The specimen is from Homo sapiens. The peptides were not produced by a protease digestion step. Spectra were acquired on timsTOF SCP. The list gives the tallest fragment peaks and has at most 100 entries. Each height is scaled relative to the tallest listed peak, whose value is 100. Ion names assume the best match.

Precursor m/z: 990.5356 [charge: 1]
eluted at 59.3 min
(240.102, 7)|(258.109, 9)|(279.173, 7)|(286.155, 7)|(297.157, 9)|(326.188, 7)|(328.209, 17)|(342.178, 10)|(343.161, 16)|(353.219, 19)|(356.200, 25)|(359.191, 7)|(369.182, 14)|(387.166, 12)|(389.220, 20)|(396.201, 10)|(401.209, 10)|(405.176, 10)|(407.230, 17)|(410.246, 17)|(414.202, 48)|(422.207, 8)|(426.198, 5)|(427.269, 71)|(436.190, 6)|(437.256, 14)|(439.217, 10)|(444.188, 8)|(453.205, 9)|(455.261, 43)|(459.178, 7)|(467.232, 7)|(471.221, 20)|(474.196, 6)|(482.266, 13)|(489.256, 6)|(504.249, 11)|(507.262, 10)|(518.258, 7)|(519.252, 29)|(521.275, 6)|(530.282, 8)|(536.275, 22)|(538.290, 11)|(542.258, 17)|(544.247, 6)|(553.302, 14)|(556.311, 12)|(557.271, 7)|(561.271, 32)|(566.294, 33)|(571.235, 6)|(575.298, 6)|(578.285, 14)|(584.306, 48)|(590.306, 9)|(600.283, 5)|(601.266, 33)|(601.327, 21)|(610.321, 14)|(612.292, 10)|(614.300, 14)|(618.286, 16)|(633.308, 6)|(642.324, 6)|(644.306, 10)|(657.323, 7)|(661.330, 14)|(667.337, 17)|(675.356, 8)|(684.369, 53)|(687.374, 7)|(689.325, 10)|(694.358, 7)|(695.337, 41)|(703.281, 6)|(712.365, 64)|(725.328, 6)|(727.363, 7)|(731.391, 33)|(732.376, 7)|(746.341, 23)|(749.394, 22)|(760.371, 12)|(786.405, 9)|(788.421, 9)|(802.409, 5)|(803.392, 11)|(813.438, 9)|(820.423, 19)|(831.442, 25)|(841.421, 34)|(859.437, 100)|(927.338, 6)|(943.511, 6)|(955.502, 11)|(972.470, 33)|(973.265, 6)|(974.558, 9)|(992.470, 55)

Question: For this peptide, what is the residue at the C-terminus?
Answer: Leucine or isoleucine, symbol L/I.

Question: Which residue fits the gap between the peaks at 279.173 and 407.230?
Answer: Taking the difference yields 128.057, in agreement with glutamine (Q), residue mass 128.059.

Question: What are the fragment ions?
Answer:
* 279.173 = y2
* 343.161 = int GGVE
* 356.200 = b5
* 387.166 = int EQF-H2O
* 389.220 = y3-H2O
* 405.176 = int EQF
* 407.230 = y3
* 414.202 = int GVEQ
* 427.269 = a6
* 437.256 = b6-H2O
* 455.261 = b6
* 504.249 = int VEQF
* 518.258 = y4-H2O
* 536.275 = y4
* 556.311 = a7
* 566.294 = b7-H2O
* 584.306 = b7
* 684.369 = a8
* 694.358 = b8-H2O
* 695.337 = b8-NH3
* 712.365 = b8
* 749.394 = y7
* 802.409 = y8-H2O
* 803.392 = y8-NH3
* 820.423 = y8
* 831.442 = a9
* 841.421 = b9-H2O
* 859.437 = b9

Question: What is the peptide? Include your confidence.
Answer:
1) GLAGGVEQFI, confident